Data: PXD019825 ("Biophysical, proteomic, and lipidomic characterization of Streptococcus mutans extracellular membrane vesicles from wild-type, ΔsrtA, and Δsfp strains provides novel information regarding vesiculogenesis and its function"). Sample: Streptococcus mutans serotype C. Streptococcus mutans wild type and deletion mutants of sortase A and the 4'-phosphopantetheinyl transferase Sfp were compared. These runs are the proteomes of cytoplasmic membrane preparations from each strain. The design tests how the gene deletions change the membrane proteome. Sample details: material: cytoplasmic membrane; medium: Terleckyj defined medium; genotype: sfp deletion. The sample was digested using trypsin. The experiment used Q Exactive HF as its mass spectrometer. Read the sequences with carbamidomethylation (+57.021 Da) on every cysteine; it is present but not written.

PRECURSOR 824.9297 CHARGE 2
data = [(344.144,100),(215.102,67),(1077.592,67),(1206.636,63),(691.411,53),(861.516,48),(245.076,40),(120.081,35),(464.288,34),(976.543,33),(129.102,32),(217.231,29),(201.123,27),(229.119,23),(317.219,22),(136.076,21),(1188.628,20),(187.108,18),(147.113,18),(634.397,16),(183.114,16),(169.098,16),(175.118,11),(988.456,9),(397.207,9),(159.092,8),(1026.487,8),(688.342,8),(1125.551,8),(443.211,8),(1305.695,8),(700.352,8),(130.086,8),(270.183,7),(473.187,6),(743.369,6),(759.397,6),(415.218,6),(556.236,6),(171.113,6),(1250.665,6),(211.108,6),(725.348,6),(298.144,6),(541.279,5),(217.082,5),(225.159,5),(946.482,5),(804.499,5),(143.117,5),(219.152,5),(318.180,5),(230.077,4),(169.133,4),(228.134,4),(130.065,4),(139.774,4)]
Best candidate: VDEVETDGLGGLFGIK (0.99)
Modified residues: none
Formula: C73H117N17O26
Theoretical neutral mass: 1647.8356 Da
Precursor error: +5.6 ppm
Bonds covered: 12 of 15
Protein: Glutamyl aminopeptidase (pepA, A0AAX1K2Q9)
Protein positions: 36-51
Organism: Streptococcus mutans
Labelled peaks: b3 (344.144); b2 (215.102); y11 (1077.592); y12 (1206.636); y7 (691.411); y9 (861.516); internal-DE (245.076); imm(F) (120.081); y4 (464.288); y10 (976.543); y1-H2O (129.102); internal-EV-CO (201.123); internal-EV (229.119); y3 (317.219); y12-H2O (1188.628); a2 (187.108); y1 (147.113); y6 (634.397); b4 (443.211); y13 (1305.695); y1-NH3 (130.086); internal-DEVE (473.187); a4 (415.218); internal-GL (171.113); internal-EV-H2O (211.108); internal-TD (217.082); y8 (804.499); internal-GL-CO (143.117); internal-GLF (318.180); internal-GLG (228.134)